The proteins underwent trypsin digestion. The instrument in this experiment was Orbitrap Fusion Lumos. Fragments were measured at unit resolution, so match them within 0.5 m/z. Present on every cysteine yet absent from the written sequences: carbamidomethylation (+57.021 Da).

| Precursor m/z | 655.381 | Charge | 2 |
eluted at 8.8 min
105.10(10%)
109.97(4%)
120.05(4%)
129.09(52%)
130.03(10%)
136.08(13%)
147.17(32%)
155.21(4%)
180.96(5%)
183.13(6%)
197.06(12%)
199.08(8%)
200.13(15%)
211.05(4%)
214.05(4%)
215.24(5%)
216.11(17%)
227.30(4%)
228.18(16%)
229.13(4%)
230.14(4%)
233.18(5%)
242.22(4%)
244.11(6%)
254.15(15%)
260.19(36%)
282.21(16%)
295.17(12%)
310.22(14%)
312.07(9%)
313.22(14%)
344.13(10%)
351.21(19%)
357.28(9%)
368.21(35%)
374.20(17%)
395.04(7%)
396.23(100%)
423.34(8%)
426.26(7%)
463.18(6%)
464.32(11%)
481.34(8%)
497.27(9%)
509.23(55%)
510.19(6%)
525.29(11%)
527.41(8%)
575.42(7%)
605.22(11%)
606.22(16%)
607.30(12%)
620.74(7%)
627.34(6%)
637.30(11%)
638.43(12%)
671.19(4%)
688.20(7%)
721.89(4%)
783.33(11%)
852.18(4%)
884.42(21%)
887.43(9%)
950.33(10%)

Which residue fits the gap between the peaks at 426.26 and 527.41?
The residue matching the gap of 101.15 is threonine (T), residue mass 101.05.

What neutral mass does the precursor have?
Mass (neutral) 1308.747 Da, computed as (m/z − 1.00728) × 2.

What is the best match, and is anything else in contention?
  KAILTMTQLYK, probability 0.99

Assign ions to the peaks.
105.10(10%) [unassigned]
109.97(4%) [unassigned]
120.05(4%) [unassigned]
129.09(52%) [y1-H2O]
130.03(10%) [unassigned]
136.08(13%) [imm Y]
147.17(32%) [y1]
155.21(4%) [unassigned]
180.96(5%) [unassigned]
183.13(6%) [b2-NH3]
197.06(12%) [unassigned]
199.08(8%) [unassigned]
200.13(15%) [b2]
211.05(4%) [unassigned]
214.05(4%) [unassigned]
215.24(5%) [unassigned]
216.11(17%) [unassigned]
227.30(4%) [unassigned]
228.18(16%) [unassigned]
229.13(4%) [unassigned]
230.14(4%) [unassigned]
233.18(5%) [unassigned]
242.22(4%) [unassigned]
244.11(6%) [unassigned]
254.15(15%) [unassigned]
260.19(36%) [unassigned]
282.21(16%) [unassigned]
295.17(12%) [b3-H2O]
310.22(14%) [y2]
312.07(9%) [unassigned]
313.22(14%) [b3]
344.13(10%) [unassigned]
351.21(19%) [unassigned]
357.28(9%) [unassigned]
368.21(35%) [unassigned]
374.20(17%) [unassigned]
395.04(7%) [unassigned]
396.23(100%) [unassigned]
423.34(8%) [y3]
426.26(7%) [b4]
463.18(6%) [unassigned]
464.32(11%) [unassigned]
481.34(8%) [unassigned]
497.27(9%) [unassigned]
509.23(55%) [unassigned]
510.19(6%) [unassigned]
525.29(11%) [unassigned]
527.41(8%) [b5]
575.42(7%) [unassigned]
605.22(11%) [unassigned]
606.22(16%) [unassigned]
607.30(12%) [unassigned]
620.74(7%) [unassigned]
627.34(6%) [unassigned]
637.30(11%) [unassigned]
638.43(12%) [unassigned]
671.19(4%) [unassigned]
688.20(7%) [unassigned]
721.89(4%) [unassigned]
783.33(11%) [y6]
852.18(4%) [unassigned]
884.42(21%) [y7]
887.43(9%) [b8]
950.33(10%) [unassigned]

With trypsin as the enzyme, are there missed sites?
Missed cleavages: 1; C-terminal to K1.

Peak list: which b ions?
b2, b3, b4, b5 and b8.

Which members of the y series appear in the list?
y1, y2, y3, y6 and y7.

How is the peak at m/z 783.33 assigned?
At m/z 783.33: y6, corresponding to the last 6 residues (MTQLYK), charge 1+.